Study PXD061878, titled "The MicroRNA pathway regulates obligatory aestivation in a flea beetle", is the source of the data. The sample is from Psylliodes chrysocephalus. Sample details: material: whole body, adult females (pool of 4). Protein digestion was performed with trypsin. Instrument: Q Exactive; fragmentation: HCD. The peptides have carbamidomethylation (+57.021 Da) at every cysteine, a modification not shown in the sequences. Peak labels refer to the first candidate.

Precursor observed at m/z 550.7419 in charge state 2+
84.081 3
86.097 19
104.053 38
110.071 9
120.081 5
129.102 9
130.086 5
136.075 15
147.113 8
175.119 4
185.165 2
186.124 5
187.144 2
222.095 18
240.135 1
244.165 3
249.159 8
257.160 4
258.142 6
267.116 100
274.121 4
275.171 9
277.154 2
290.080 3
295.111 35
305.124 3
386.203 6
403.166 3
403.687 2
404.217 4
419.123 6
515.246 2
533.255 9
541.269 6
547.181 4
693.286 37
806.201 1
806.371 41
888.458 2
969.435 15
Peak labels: 84.081: immonium K-NH3, 86.097: immonium L/I, 104.053: immonium M, 129.102: y1-H2O, 130.086: y1-NH3, 136.075: immonium Y, 147.113: y1, 249.159: YI-CO internal, 257.160: y2-H2O, 258.142: y2-NH3, 267.116: a2, 274.121: IC internal, 275.171: y2, 277.154: YI internal, 290.080: CE internal, 295.111: b2, 386.203: y3-H2O, 403.166: ICE internal, 403.687: y6++, 404.217: y3, 419.123: CEE internal, 515.246: y4-H2O, 533.255: y4, 547.181: CEEQ internal, 693.286: y5, 806.371: y6, 969.435: y7
Likeliest peptide: MYICEEQK
Confidence in the match: confident
Mods: only the fixed ones; Elemental formula: C46H73N11O16S2; Matched intensity: 86%; Cleavages seen: 7 of 7; From protein: Troponin I (PSYICH_LOCUS2233, A0A9P0G3I4); Stretches of unproven order: none